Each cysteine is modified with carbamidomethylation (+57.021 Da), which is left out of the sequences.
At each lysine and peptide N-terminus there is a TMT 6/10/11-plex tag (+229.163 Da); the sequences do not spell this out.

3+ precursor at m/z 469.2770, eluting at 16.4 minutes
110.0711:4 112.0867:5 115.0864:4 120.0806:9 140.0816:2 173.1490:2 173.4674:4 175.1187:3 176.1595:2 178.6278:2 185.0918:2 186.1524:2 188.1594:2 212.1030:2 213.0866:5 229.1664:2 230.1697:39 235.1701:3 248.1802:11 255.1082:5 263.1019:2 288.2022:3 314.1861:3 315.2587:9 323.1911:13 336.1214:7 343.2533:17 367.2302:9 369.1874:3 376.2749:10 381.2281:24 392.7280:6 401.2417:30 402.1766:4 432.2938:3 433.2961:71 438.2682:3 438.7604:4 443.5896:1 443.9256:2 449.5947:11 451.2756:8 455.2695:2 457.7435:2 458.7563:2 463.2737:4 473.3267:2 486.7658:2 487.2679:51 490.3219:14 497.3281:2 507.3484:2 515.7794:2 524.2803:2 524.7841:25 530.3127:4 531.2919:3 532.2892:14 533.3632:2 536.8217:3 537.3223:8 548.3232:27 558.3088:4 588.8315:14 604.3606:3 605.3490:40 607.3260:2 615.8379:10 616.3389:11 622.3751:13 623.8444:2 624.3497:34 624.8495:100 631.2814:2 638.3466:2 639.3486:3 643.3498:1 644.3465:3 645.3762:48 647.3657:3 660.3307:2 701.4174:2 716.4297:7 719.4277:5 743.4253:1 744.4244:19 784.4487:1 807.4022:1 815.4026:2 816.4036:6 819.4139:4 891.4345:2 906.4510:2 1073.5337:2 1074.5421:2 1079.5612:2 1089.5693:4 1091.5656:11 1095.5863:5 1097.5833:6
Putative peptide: IFDRPDGK - almost certain
Modifications: only the fixed ones
Molecular formula: C58[13C]8H106N14[15N]2O17
Share of listed intensity explained: 53%
Source protein: NAD-dependent epimerase/dehydratase domain-containing protein (CTHT_0053440, G0SDY4)
Position in protein: 73-80
Taxon: Chaetomium thermophilum
Peak identities:
mz,ion
112.0867,immonium R-NH3
120.0806,immonium F
185.0918,internal-PD-CO
213.0866,internal-PD
230.1697,cleaved tag
263.1019,internal-FD
314.1861,y4-H2O 2+
315.2587,a1
323.1911,y4 2+
343.2533,b1
369.1874,internal-DRP
376.2749,y1
381.2281,b4 2+
392.7280,y5-NH3 2+
401.2417,y5 2+
433.2961,y2
458.7563,y6 2+
463.2737,parent-H2O 3+
487.2679,b6 2+
490.3219,b2
515.7794,b7 2+
530.3127,y3-H2O
531.2919,y3-NH3
532.2892,y7 2+
548.3232,y3
605.3490,b3
645.3762,y4
744.4244,b4-NH3
784.4487,y5-NH3

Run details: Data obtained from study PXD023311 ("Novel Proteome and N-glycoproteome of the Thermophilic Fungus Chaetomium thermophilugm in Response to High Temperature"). Derived from Thermochaetoides thermophila. Conditions of this sample: strain: CGMCC 3.17990; material: mycelium; medium: CCM medium; time: 3 days growth; temperature: 30, 50 and 55 °C mixed in one TMT set; fraction: 8. Peptides were produced with trypsin as the protease. Spectra were recorded on Q Exactive Plus using HCD fragmentation.